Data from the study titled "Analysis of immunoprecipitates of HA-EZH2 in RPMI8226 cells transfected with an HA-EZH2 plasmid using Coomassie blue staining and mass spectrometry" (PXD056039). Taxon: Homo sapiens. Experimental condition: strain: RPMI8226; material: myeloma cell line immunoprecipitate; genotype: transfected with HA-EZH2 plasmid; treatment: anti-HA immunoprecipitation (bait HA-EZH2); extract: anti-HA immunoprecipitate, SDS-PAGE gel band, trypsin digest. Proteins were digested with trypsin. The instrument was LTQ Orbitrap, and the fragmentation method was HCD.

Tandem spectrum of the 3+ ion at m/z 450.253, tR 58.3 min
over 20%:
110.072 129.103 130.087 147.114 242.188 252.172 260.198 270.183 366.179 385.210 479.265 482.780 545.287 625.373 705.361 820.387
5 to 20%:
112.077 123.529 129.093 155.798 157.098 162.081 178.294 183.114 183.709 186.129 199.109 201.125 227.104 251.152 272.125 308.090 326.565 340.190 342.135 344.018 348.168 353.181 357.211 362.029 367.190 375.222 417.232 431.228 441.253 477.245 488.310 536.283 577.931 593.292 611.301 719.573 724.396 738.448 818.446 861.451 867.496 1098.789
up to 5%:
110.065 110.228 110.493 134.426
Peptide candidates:
* [+27.9949]-KLDPELHLDIK [90%]
Molecular formula: C61H101N15O19
Matched intensity: 77%
Bond coverage: 10 of 10
Annotation: 147.114 y1; 260.198 y2; 375.222 y3; 488.310 y4; 625.373 y5; 738.448 y6; 867.496 y7; 482.780 y8 2+; 157.098 b1; 270.183 b2; 385.210 b3; 611.301 b5; 724.396 b6; 861.451 b7; 431.228 b7 2+; 545.287 b9 2+; 130.087 y1-NH3; 252.172 b2-H2O; 593.292 b5-H2O; 479.265 b8-NH3 2+; 536.283 b9-H2O 2+; 129.103 a1; 242.188 a2; 357.211 a3; 199.109 int PE-CO; 227.104 int PE; 251.152 int LH; 340.190 int PEL; 366.179 int HLD; 477.245 int PELH; 705.361 int PELHLD; 110.072 H immonium